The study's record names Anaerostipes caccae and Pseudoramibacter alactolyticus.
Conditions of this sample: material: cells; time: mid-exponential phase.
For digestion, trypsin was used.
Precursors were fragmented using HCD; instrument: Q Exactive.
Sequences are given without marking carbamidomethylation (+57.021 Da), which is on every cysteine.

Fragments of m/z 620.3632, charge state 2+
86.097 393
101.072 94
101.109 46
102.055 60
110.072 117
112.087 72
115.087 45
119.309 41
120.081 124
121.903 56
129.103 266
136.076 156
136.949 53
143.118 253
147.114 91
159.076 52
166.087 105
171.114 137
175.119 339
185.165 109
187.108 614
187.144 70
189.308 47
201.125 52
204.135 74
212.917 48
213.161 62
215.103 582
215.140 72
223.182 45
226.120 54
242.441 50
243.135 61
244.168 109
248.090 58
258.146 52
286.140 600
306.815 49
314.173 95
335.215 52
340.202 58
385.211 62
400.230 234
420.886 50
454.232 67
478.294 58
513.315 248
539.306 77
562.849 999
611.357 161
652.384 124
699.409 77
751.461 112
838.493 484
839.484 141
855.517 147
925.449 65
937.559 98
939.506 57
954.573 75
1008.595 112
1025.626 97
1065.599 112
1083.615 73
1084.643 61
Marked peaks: y10(2+) (562.849) | a2 (187.108) | b3 (286.140) | b2 (215.103) | y7-NH3 (838.493) | immonium L/I (86.097) | y1 (175.119) | int. VA-CO (143.118) | y9(2+) (513.315) | y3 (400.230) | precursor-H2O(2+) (611.357) | y7 (855.517) | int. VA (171.114) | y5-NH3 (652.384) | y6-NH3 (751.461) | y9-NH3 (1008.595) | b10 (1065.599) | int. VI-CO (185.165) | b9 (937.559) | y9 (1025.626) | immonium Q (101.072) | y4-NH3 (539.306) | y8 (954.573) | immonium R-NH3 (112.087) | b5-H2O (454.232) | int. VI (213.161) | b4 (385.211) | int. PQ (226.120) | a3 (258.146) | y5(2+) (335.215)
Peptide: DVAVSVIRPQR
Reliability: confident
Mods: none | Formula: C53H94N18O16 | Precursor mass error: +1.9 ppm | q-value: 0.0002 | Source protein: Flavin reductase like domain-containing protein (ANACAC_01354, B0MCR2) | Position in protein: 79-89 | Species: Anaerostipes caccae